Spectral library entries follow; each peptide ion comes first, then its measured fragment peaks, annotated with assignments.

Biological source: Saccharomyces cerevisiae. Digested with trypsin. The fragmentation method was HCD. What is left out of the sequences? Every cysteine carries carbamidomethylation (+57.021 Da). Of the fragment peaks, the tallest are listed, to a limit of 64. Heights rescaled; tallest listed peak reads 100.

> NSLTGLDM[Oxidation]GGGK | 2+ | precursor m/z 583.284
86.10 = 22 (immonium L/I) | 87.06 = 5 (a1) | 102.06 = 5 | 129.10 = 8 (y1-H2O) | 143.08 = 60 |
147.11 = 5 (y1) | 157.06 = 5 | 173.13 = 5 | 173.50 = 8 | 174.09 = 14 (a2) |
175.12 = 10 | 186.13 = 14 (y2-H2O) | 191.09 = 88 | 193.08 = 9 | 201.09 = 5 |
201.13 = 19 | 202.08 = 20 (b2) | 203.12 = 7 | 219.08 = 100 | 221.08 = 10 |
229.12 = 27 | 232.14 = 7 | 246.13 = 5 | 247.11 = 6 | 259.09 = 6 |
297.16 = 10 (b3-H2O) | 298.14 = 5 (b3-NH3) | 315.17 = 16 (b3) | 318.15 = 17 | 318.18 = 5 (y4) |
319.18 = 14 | 321.16 = 10 | 339.17 = 10 | 358.16 = 8 | 390.21 = 29 |
447.20 = 5 | 465.22 = 5 (y5) | 503.26 = 5 | 519.26 = 24 | 567.23 = 7 |
574.78 = 14 | 580.24 = 5 (y6) | 590.29 = 45 | 632.31 = 6 | 633.31 = 7 |
686.35 = 7 (y8-CH4SO) | 702.33 = 6 | 719.34 = 44 | 720.34 = 55 | 746.39 = 5 |
750.35 = 11 (y8) | 751.35 = 15 | 787.40 = 9 (y9-CH4SO) | 788.40 = 16 | 830.37 = 6 |
831.37 = 14 | 848.38 = 50 (b8) | 849.38 = 99 | 852.40 = 25 | 875.43 = 6 |
947.45 = 22 (y10-NH3) | 948.45 = 65 | 953.44 = 11 | 965.49 = 6
Estimated confidence: confident

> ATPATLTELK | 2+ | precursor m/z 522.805
84.04 = 13 (immonium E-H2O) | 84.08 = 22 (immonium K-NH3) | 86.10 = 100 (immonium L/I) | 100.08 = 13 | 101.07 = 7 |
110.07 = 19 | 120.08 = 84 | 127.09 = 14 | 129.10 = 35 (y1-H2O) | 130.09 = 16 (y1-NH3) |
136.08 = 23 | 141.10 = 23 | 143.08 = 6 | 143.12 = 7 | 145.10 = 26 (a2) |
147.11 = 33 (y1) | 155.08 = 8 (b2-H2O) | 161.09 = 17 | 169.10 = 24 | 171.11 = 5 |
173.09 = 17 (b2) | 173.13 = 15 | 173.51 = 17 | 175.12 = 9 | 189.09 = 11 |
197.13 = 6 | 199.18 = 7 | 201.13 = 9 | 204.14 = 6 | 205.10 = 7 |
212.10 = 9 | 228.10 = 12 | 230.08 = 10 | 244.17 = 25 | 246.11 = 7 |
249.16 = 7 | 260.20 = 18 (y2) | 263.14 = 6 | 267.15 = 24 | 270.11 = 6 |
270.15 = 7 (b3) | 294.18 = 8 | 295.15 = 5 | 321.18 = 6 | 347.20 = 7 |
365.22 = 6 | 427.76 = 18 (y8-H2O(2+)) | 436.76 = 58 (y8(2+)) | 462.22 = 8 | 490.29 = 7 (y4) |
547.30 = 5 | 575.31 = 17 | 590.32 = 8 | 603.38 = 8 (y5) | 613.32 = 7 (internal PATLTE) |
675.36 = 6 | 688.39 = 22 | 704.43 = 30 (y6) | 727.42 = 19 | 747.41 = 8 |
751.39 = 23 | 775.46 = 22 (y7) | 858.50 = 20 | 872.52 = 24 (y8)
Estimated confidence: confident